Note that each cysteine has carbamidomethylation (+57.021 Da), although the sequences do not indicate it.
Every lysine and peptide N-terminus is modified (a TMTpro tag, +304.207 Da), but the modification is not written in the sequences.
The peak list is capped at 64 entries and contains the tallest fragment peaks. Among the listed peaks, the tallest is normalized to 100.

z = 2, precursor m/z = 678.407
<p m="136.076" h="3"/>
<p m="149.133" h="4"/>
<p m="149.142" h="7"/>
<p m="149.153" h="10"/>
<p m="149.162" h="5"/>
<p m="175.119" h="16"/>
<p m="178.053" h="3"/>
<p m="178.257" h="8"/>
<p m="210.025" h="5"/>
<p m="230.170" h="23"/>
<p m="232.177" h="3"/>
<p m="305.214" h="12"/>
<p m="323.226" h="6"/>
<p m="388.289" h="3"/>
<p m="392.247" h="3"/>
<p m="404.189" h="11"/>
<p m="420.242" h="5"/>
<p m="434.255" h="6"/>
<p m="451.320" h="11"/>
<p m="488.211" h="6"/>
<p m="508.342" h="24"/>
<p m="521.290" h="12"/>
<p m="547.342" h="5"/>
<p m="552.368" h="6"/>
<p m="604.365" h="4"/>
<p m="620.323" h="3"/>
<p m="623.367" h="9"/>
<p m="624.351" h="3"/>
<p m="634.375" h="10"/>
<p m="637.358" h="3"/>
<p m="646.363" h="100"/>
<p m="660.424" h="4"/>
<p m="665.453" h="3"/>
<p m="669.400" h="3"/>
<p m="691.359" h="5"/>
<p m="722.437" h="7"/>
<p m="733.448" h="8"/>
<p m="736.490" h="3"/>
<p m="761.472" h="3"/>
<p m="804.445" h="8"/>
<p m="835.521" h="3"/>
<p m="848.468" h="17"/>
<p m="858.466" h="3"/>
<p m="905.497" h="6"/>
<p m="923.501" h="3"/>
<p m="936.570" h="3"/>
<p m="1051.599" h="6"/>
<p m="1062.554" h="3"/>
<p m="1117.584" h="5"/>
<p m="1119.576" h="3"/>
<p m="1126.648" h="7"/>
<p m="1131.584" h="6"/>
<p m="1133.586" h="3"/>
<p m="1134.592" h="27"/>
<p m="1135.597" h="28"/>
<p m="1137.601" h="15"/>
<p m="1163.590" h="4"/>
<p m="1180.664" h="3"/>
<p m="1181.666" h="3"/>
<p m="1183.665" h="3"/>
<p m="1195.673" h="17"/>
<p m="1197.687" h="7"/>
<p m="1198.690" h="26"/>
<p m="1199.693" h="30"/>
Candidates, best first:
1) SEIVDGK (confidence 98%)
Formula: C47[13C]14H104N10[15N]4O19
Monoisotopic mass: 1354.7953 Da
Matched intensity: 21%
Bond coverage: 6 of 6
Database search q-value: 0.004
Source protein: Beta-mannosidase (Manba, Q8K2I4)
Species: Mus musculus
Order not shown by the fragments: none
Marked peaks: 508.342 = y2 | 848.468 = b5 | 305.214 = cleaved tag | 521.290 = b2 | 451.320 = y1 | 634.375 = b3 | 623.367 = y3 | 733.448 = b4 | 722.437 = y4 | 905.497 = b6 | 669.400 = prec-H2O++ | 392.247 = b1 | 835.521 = y5

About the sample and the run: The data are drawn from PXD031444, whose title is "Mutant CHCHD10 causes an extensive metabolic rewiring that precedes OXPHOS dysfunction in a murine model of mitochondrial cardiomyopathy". The sample was sourced from Mus musculus. The sample: material: heart. The peptides result from digestion with trypsin. Run on Orbitrap Fusion Lumos, fragmented with HCD.